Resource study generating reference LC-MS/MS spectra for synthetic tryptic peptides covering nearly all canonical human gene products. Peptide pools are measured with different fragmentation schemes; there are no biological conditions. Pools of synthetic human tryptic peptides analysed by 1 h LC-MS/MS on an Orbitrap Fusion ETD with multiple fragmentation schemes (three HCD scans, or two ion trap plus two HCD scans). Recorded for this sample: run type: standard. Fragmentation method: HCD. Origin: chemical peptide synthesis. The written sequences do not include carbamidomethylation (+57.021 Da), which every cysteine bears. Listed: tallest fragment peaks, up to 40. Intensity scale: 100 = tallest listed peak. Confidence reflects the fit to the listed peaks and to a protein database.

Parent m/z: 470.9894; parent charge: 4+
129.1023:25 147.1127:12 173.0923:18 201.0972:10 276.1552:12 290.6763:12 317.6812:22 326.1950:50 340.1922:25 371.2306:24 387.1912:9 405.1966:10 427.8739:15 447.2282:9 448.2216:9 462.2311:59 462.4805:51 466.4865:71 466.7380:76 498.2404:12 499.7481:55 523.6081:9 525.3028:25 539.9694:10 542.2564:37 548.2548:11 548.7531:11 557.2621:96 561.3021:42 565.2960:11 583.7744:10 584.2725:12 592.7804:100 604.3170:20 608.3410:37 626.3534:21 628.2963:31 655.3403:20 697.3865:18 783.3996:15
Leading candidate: KIEPGTAADSQQIHEEK, very high, 99%
Formula: C79H129N23O30
Calculated monoisotopic mass: 1879.9276 Da
Precursor error: +0.5 ppm
Share of listed intensity explained: 70%
Bond coverage: 12 of 16
Observed mass: 1879.928 Da
Residues whose order the peaks leave open: K1-E3, P4-G5, S10-Q11
Labelled peaks: y1-18 = 129.10 | y1 = 147.11 | internal TA = 173.09 | y2 = 276.16 | b7-18^2 = 340.19 | b3 = 371.23 | y3-18 = 387.19 | y3 = 405.20 | y7-18^2 = 447.23 | prec-18^4 = 466.49 | prec-18^4+i = 466.74 | y8^2 = 499.75 | b5 = 525.30 | y4 = 542.26 | y9-18^2 = 548.25 | y9-17^2 = 548.75 | y9^2 = 557.26 | y10-18^2 = 583.77 | y10-17^2 = 584.27 | y10^2 = 592.78 | b6-18 = 608.34 | b6 = 626.35 | y11^2 = 628.30 | y5 = 655.34 | b7 = 697.39 | y6 = 783.40